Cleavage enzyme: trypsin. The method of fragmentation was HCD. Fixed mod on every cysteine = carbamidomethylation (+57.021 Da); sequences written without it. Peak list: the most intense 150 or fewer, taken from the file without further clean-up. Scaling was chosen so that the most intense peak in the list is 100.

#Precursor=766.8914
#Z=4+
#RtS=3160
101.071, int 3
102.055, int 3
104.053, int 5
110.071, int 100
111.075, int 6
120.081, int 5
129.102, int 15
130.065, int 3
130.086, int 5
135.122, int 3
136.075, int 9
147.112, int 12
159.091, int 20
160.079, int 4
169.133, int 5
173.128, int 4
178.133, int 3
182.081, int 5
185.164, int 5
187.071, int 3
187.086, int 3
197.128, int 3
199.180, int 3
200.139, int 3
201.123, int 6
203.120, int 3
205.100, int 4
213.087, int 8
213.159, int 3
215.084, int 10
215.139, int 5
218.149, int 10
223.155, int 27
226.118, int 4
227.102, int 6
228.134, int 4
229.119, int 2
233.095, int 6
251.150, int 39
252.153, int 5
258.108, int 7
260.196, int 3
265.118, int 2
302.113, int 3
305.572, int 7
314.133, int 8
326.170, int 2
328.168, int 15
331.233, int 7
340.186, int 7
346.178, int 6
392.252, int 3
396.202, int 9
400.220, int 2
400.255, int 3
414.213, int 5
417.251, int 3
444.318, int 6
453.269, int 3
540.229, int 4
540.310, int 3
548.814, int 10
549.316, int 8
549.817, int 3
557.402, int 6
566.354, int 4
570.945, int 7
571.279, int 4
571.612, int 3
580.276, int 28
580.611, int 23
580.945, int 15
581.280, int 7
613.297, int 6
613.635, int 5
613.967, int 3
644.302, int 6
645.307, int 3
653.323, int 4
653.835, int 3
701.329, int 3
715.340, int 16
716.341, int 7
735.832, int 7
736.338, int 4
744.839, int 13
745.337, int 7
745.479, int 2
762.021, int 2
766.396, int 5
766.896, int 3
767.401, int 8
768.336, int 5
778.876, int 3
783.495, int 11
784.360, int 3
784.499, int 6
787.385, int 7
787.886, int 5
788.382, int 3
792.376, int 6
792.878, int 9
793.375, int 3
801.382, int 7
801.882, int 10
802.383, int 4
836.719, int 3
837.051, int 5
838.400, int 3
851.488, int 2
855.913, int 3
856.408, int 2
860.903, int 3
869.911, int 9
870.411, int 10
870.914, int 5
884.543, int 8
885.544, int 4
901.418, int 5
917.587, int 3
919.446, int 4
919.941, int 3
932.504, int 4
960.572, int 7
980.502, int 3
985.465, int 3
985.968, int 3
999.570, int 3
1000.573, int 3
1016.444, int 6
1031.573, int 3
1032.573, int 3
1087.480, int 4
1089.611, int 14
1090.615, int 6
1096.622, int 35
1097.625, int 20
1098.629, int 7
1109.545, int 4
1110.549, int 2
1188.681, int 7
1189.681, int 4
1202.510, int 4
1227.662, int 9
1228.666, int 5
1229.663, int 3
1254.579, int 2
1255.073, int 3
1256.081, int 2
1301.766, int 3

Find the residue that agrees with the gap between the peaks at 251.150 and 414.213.
Delta = 163.063; match: tyrosine (Y) (residue mass 163.063).

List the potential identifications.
{"HLYTEAWDADKASIHVMPDTPEILLAK": "99%"}

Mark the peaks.
imm. E: 102.06
imm. M: 104.05
imm. H: 110.07
imm. H M+1: 111.08
y1-H2O+: 129.10
y1-NH3+: 130.09
imm. Y: 136.08
y1+: 147.11
imm. W: 159.09
int(DA): 187.07
y2-H2O+: 200.14
y2-NH3+: 201.12
int(PD): 213.09
y2+: 218.15
a2+: 223.16
int(PE): 227.10
b2+: 251.15
b2+ M+1: 252.15
int(YT): 265.12
int(WD): 302.11
int(PDT): 314.13
int(VMP): 328.17
y3+: 331.23
int(PEI): 340.19
y7++: 392.25
b3-H2O+: 396.20
int(KASI): 400.26
b3+: 414.21
y4+: 444.32
int(PEIL): 453.27
int(PDTPE): 540.23
y10++: 548.81
y10++ M+1: 549.32
y10++ M+2: 549.82
y5+: 557.40
int(PEILL): 566.35
b15+++: 580.28
b15+++ M+1: 580.61
b15+++ M+2: 580.95
b15+++ M+3: 581.28
b16+++: 613.30
b16+++ M+1: 613.64
b16+++ M+2: 613.97
b5+: 644.30
b5+ M+1: 645.31
b12++: 701.33
b6+: 715.34
b6+ M+1: 716.34
b13-H2O++: 735.83
b13-H2O++ M+1: 736.34
b13++: 744.84
b13++ M+1: 745.34
y7+: 783.50
y7+ M+1: 784.50
b14-H2O++: 792.38
b14-H2O++ M+1: 792.88
b14-H2O++ M+2: 793.38
b14++: 801.38
b14++ M+1: 801.88
b14++ M+2: 802.38
b22+++: 836.72
b22+++ M+1: 837.05
b15-H2O++: 860.90
b15++: 869.91
b15++ M+1: 870.41
b15++ M+2: 870.91
y8+: 884.54
y8+ M+1: 885.54
b7+: 901.42
b16++: 919.45
b16++ M+1: 919.94
y9+: 999.57
y9+ M+1: 1000.57
b8+: 1016.44
b9+: 1087.48
y10+: 1096.62
y10+ M+1: 1097.63
y10+ M+2: 1098.63
b10+: 1202.51
y11+: 1227.66
y11+ M+1: 1228.67
y11+ M+2: 1229.66
b22++: 1254.58
b22++ M+1: 1255.07